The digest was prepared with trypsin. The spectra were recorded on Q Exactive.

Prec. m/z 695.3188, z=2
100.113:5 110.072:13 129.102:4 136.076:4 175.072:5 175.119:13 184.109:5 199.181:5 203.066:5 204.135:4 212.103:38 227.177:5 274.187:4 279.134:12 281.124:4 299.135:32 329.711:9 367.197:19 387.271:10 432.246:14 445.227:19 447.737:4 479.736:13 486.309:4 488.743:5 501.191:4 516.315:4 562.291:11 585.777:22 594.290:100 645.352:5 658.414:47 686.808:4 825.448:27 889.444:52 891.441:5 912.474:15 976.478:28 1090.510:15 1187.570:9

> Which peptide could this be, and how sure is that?
#1 SDPNSPM(+15.99)EEIVR, 99%

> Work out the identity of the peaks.
a2+ = 175.072 | y1+ = 175.119 | int(PN-CO) = 184.109 | b2+ = 203.066 | int(PN) = 212.103 | y2+ = 274.187 | int(PNS-H2O) = 281.124 | int(PNS) = 299.135 | y3+ = 387.271 | y7++ = 445.227 | y8-H2O++ = 479.736 | y8++ = 488.743 | b5+ = 501.191 | y4+ = 516.315 | y10-CH4SO++ = 562.291 | y10-NH3++ = 585.777 | y10++ = 594.290 | y5+ = 645.352 | parent-NH3++ = 686.808 | y7-CH4SO+ = 825.448 | y7+ = 889.444 | y8-CH4SO+ = 912.474 | y8+ = 976.478 | y9+ = 1090.510 | y10+ = 1187.570

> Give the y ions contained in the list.
y1, y2, y3, y4, y5, y7, y8, y9 and y10.